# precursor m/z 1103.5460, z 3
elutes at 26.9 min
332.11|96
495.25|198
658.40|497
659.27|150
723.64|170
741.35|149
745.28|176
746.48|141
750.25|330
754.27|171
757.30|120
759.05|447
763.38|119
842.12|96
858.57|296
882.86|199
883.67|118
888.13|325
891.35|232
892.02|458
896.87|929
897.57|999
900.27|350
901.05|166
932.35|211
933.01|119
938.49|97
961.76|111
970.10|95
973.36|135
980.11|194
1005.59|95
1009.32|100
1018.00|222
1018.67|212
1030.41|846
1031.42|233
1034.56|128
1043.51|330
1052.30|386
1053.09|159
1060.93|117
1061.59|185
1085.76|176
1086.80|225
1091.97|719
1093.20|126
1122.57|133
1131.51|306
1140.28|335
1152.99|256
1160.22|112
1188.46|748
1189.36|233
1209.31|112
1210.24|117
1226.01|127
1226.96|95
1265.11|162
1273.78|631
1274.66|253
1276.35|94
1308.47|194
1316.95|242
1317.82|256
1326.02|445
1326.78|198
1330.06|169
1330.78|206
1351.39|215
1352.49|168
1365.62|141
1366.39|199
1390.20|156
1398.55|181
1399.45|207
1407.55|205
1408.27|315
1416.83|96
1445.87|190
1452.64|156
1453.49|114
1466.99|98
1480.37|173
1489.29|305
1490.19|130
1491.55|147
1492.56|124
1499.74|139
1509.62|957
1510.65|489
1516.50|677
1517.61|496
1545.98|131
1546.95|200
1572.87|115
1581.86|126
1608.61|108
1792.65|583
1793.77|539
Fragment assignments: {"y3 +NAK": 332.11, "y4 +Y": 495.25, "y5 +Y": 658.40, "y6 +V": 757.30, "y8 +DT": 973.36, "y9 +G": 1030.41, "y11 +SA": 1188.46, "y12 +Y": 1351.39, "y13 +T": 1452.64, "y14 +G": 1509.62, "y15 +V": 1608.61, "y17 +PS": 1792.65, "y17(2+)": 896.87, "y18(2+) +A": 932.35, "y20(2+) +GN": 1018.00, "y23(2+) +TPA": 1152.99, "y25(2+) +KN": 1273.78, "y26(2+) +I": 1330.06, "y27(2+) +A": 1365.62, "y29(2+) +TT": 1466.99, "b7": 763.38, "b8 +K": 891.35, "b9 +N": 1005.59, "b14(2+)": 723.64, "b15 +A": 1516.50, "b15(2+)": 759.05, "b18(2+) +PSV": 900.27, "b21(2+) +GTY": 1060.93, "b23(2+) +SA": 1140.28, "b25(2+) +GD": 1226.01, "b27(2+) +TV": 1326.02, "b29(2+) +YY": 1489.29, "b31(2+) +NA": 1581.86, "y14-18": 1491.55, "b7-18": 745.28, "b15-17": 1499.74, "b29-18(2+)": 1480.37, "y5 M+1": 659.27, "y9 M+1": 1031.42, "y11 M+1": 1189.36, "y12 M+1": 1352.49, "y13 M+1": 1453.49, "y14-18 M+1": 1492.56, "y14 M+1": 1510.65, "b15 M+1": 1517.61, "y17 M+1": 1793.77}
Top candidate: FTQTTAIKNTPAGNAPSVGTYSAGDTVYYNAK
Confidence in the match: 0.99
PTMs: none; Calculated monoisotopic mass: 3307.5997 Da; Intensity explained: 55%; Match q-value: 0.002; Protein match: Cell wall hydrolase/muramidase (acm2, F9URD9); Location: 651-682; Measured neutral mass: 3307.616 Da; Residues whose order the peaks leave open: F1-Q3, T10-A12, G13-N14, P16-S17, S22-A23, N30-A31

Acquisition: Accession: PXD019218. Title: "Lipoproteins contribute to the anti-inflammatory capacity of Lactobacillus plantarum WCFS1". The sample under study is from Lactiplantibacillus plantarum WCFS1. Proteins were subjected to digestion with trypsin. Acquired on LTQ Orbitrap with CID. Fragment m/z values are accurate only to about 0.5.